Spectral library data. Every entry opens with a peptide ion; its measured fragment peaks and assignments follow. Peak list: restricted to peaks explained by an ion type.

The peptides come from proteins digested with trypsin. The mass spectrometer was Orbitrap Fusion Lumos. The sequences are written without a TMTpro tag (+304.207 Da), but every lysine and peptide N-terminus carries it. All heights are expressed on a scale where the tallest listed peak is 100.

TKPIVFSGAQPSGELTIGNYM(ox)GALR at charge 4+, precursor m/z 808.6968
120.0804 6 Imm-F
371.1549 28 internal-PSGE
416.2609 9 y4
419.7843 16 b2²⁺
484.2382 7 internal-PSGEL
524.8536 33 b4²⁺
574.3872 66 b5²⁺
647.9218 36 b6²⁺
691.4376 24 b7²⁺
710.9439 6 b8-H2O²⁺
719.9476 46 b8²⁺
755.4662 66 b9²⁺
776.3997 9 y7-CH4SO
819.4950 100 b10²⁺
833.4240 38 y8-CH4SO
897.4224 47 y8
946.5026 14 y9-CH4SO
996.0652 5 b14-NH3²⁺
1010.5073 13 y9
1047.5544 18 y10-CH4SO
1111.5526 17 y10
1160.6432 7 y11-CH4SO
1530.7925 6 y15-CH4SO
1594.7876 6 y15
1637.9956 5 b10
How sure: 99%

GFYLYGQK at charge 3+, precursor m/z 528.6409
120.0803 10 Imm-F
136.0753 86 Imm-Y
281.6786 7 y2-NH3²⁺
305.2135 14 cleaved tag
362.2355 12 b1
451.3195 89 y1
481.3079 14 a2
509.3036 56 b2
562.3510 19 y2-NH3
579.3772 26 y2
619.3707 8 y3-NH3
636.3991 45 y3
644.3718 28 a3
672.3668 100 b3
757.4540 9 a4
785.4506 49 b4
799.4595 10 y4
How sure: 99%